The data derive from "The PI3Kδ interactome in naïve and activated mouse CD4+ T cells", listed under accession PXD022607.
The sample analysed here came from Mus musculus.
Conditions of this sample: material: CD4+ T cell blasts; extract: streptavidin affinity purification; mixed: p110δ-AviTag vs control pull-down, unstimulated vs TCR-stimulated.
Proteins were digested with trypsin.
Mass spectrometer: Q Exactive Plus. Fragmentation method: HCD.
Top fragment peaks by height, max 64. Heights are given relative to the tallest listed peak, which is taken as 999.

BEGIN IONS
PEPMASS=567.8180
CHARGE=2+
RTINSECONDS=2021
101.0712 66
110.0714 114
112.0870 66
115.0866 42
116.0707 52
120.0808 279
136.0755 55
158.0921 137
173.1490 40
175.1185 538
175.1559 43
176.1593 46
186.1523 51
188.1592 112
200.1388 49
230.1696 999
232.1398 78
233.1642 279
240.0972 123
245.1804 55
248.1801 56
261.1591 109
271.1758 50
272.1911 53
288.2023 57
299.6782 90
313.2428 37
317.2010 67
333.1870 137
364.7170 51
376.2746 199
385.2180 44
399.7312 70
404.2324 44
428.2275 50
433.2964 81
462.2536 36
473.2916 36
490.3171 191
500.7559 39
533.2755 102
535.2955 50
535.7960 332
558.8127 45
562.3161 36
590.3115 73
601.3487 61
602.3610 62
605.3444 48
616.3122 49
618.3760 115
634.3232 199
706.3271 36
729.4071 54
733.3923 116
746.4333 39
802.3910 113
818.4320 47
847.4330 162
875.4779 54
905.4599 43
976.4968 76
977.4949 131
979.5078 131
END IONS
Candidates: {"[TMT6plex]-SSETVNIR": "99%"}
Mods: a TMT 6/10/11-plex tag on the N-terminus
Formula: C44[13C]4H84N13[15N]O17
Theoretical neutral mass: 1133.6243 Da
Error: -2.5 ppm
Intensity explained: 40%
Cleavages seen: 7 of 7
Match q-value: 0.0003
Protein's organism: Mus musculus
Order not fixed by the main ion series: none
Fragment matches:
112.0870 immonium R-NH3
158.0921 y1-NH3
175.1185 y1
230.1696 cleaved tag
271.1758 y2-NH3
288.2023 y2
317.2010 b1
385.2180 y3-NH3
404.2324 b2
533.2755 b3
558.8127 precursor-H2O^2
602.3610 y5
616.3122 b4-H2O
634.3232 b4
733.3923 b5
818.4320 y7
847.4330 b6